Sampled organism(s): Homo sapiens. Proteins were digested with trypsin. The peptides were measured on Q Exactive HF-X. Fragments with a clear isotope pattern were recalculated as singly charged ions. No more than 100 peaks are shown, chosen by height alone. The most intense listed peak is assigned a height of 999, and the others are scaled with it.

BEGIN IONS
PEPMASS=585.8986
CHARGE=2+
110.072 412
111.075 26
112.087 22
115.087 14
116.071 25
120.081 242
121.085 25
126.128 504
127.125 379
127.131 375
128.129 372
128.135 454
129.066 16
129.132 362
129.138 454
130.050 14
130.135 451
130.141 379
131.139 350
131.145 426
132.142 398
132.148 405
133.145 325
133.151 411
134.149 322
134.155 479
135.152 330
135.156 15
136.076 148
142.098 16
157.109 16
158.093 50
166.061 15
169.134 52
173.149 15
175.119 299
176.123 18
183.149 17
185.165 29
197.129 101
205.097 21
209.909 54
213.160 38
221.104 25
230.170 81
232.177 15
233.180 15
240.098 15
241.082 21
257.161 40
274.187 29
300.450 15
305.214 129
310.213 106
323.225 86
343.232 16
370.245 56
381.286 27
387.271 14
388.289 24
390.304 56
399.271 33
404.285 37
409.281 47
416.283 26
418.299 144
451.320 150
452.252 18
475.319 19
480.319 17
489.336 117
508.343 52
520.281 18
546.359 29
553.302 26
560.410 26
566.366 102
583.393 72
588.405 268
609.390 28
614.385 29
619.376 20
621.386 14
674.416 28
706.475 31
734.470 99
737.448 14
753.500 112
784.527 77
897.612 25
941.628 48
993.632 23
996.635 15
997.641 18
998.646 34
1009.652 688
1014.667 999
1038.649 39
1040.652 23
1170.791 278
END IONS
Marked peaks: 175.119 -> y1 | 274.187 -> y2 | 387.271 -> y3 | 583.393 -> y5 | 753.500 -> y7 | 418.299 -> b1 | 489.336 -> b2 | 588.405 -> b3 | 784.527 -> b5 | 897.612 -> b6 | 157.109 -> y1-H2O | 158.093 -> y1-NH3 | 257.161 -> y2-NH3 | 370.245 -> y3-NH3 | 566.366 -> y5-NH3 | 390.304 -> a1 | 560.410 -> a3 | 1170.791 -> prec | 310.213 -> internal PVL | 409.281 -> internal VPVL | 112.087 -> R-NH3 immonium | 305.214 -> whole tag | 126.128 -> tag reporter | 127.125 -> tag reporter | 127.131 -> tag reporter | 128.129 -> tag reporter | 128.135 -> tag reporter | 129.132 -> tag reporter | 129.138 -> tag reporter | 130.135 -> tag reporter | 130.141 -> tag reporter | 131.139 -> tag reporter | 131.145 -> tag reporter | 132.142 -> tag reporter | 132.148 -> tag reporter | 133.145 -> tag reporter | 133.151 -> tag reporter | 134.149 -> tag reporter | 134.155 -> tag reporter | 135.152 -> tag reporter | 135.156 -> tag reporter | 176.123 -> y1+i
Match: (tmtpro)-IAVPVLVR (95%)
Monoisotopic mass: 1169.7821 Da
Error: +0.5 ppm
Intensity explained: 69%
Cleavages seen: 6 of 7
Source protein: Homeobox protein Nkx-2.5 (NKX2-5, P52952)
Protein positions: 218-225
Taxon: Homo sapiens
Precursor neutral mass: 1169.783 Da